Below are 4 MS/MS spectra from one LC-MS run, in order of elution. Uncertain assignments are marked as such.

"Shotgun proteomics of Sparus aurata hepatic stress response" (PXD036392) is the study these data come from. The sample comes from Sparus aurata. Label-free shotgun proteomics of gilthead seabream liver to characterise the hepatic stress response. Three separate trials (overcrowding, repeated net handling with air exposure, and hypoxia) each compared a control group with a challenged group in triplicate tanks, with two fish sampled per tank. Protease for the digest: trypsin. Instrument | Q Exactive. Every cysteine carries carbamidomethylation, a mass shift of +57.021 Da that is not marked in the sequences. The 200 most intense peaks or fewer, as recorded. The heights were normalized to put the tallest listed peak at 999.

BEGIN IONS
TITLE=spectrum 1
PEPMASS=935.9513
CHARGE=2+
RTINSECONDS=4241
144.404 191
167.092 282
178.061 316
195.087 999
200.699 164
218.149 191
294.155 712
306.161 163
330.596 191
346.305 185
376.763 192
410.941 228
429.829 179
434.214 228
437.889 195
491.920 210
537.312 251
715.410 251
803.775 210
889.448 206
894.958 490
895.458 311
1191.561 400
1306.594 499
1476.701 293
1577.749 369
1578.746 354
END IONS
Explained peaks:
- 167.092: a2
- 195.087: b2
- 294.155: b3
- 434.214: b5-H2O
- 715.410: y6
- 1191.561: y10
- 1306.594: y11
- 1476.701: y13
- 1577.749: y14
- 1578.746: y14 iso1
Assignment: GHVTGIDMTEDQLEVAR
Conf.: very likely
PTMs: none; Error: -0.5 ppm; From protein: Arsenite methyltransferase (AS3MT, A0A671TWS0); Protein's organism: Sparus aurata; Measured neutral mass: 1869.888 Da

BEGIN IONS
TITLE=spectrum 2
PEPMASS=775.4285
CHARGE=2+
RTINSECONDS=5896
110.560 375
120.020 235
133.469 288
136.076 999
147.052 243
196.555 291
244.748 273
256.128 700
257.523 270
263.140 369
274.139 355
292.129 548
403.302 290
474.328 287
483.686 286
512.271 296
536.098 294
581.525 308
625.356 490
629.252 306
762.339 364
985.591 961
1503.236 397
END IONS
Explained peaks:
- 136.076: Imm-Y
- 256.128: b3-H2O
- 274.139: b3
- 474.328: y4
- 512.271: internal-PTELA
- 625.356: internal-PTELAL
- 985.591: y9
Assignment: SSVYQPTELALITK
Conf.: toss-up
Measured neutral mass: 1548.842 Da

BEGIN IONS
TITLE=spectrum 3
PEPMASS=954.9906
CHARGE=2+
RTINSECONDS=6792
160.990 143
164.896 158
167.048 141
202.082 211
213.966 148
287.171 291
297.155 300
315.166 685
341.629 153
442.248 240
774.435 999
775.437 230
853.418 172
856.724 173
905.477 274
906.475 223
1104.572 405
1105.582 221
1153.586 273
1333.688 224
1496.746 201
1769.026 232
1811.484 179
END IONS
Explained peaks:
- 202.082: b2
- 287.171: a3
- 297.155: b3-H2O
- 315.166: b3
- 774.435: y8
- 775.437: y8 iso1
- 905.477: y9
- 906.475: y9 iso1
- 1104.572: y11
- 1105.582: y11 iso1
Assignment: NSLVYDIAQMPTGTTGIK
Conf.: very likely
PTMs: none; Error: +0.2 ppm; From protein: Heat shock protein 4b (HSPA4, A0A671WZR4); Protein's organism: Sparus aurata; Measured neutral mass: 1907.967 Da

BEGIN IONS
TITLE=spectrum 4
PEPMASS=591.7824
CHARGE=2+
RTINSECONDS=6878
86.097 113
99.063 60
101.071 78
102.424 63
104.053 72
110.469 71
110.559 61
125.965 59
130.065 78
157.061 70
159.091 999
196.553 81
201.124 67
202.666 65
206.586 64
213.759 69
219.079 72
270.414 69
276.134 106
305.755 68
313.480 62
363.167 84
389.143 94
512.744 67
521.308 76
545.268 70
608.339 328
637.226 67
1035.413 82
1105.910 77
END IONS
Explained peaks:
- 101.071: Imm-Q
- 159.091: Imm-W
- 276.134: internal-FQ
- 363.167: internal-SFQ
- 389.143: b3
- 521.308: y4
- 608.339: y5
Assignment: SDWWSFQVK
Conf.: very likely
PTMs: none; Error: -0.3 ppm; From protein: Elastase 2 like (LOC115584357, A0A671X6W7); Protein's organism: Sparus aurata; Measured neutral mass: 1181.550 Da